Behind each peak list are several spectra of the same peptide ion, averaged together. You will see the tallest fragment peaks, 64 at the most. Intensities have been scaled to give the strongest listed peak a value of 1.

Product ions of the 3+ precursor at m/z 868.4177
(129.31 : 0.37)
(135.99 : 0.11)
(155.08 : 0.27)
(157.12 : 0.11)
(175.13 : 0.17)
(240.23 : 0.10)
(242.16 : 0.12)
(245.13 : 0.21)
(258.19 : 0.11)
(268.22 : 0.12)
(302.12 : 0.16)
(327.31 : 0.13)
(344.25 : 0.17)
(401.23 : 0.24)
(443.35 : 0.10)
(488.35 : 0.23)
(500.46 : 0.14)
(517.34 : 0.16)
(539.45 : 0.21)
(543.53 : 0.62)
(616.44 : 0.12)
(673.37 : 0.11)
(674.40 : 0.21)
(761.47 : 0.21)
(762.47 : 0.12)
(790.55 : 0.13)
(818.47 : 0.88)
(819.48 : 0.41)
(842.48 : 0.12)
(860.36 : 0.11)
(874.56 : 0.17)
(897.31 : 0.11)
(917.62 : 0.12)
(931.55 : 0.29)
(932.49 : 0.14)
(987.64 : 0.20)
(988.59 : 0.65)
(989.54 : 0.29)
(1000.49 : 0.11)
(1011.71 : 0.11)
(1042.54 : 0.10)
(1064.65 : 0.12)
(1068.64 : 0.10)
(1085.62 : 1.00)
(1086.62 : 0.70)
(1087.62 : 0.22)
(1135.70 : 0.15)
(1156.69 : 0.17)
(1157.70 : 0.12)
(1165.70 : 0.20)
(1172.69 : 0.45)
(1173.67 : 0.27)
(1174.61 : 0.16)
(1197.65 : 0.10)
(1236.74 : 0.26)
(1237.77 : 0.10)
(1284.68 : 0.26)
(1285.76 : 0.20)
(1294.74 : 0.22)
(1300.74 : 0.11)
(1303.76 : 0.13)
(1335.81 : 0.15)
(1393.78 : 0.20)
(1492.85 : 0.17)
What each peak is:
m/z 175.13: y1+
m/z 488.35: y4+
m/z 674.40: y5+
m/z 761.47: y6+
m/z 818.47: y7+
m/z 931.55: y8+
m/z 988.59: y9+
m/z 1085.62: y10+
m/z 543.53: y10++
m/z 1172.69: y11+
m/z 1300.74: y12+
m/z 258.19: b3+
m/z 842.48: b9+
m/z 1042.54: b11+
m/z 1156.69: b12+
m/z 1303.76: b13+
m/z 1068.64: y10-NH3+
m/z 240.23: b3-H2O+
m/z 129.31: a2+
m/z 157.12: b2+ or y1-H2O+
m/z 762.47: y6+ iso1
m/z 819.48: y7+ iso1
m/z 932.49: y8+ iso1
m/z 989.54: y9+ iso1
m/z 1086.62: y10+ iso1
m/z 1157.70: b12+ iso1
Top candidate: GVTGEGGFHSLNFQSPGIGSWGQQR, probability 0.99
Formula: C114H167N35O36; Calculated monoisotopic mass: 2602.2313 Da; Order taken from the database: G1-T3, G4-H9, S10-L11, G22-Q24

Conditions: Sampled organism(s): Zea mays. Ion dissociation was performed by HCD. Fragment tolerance: 0.5 m/z.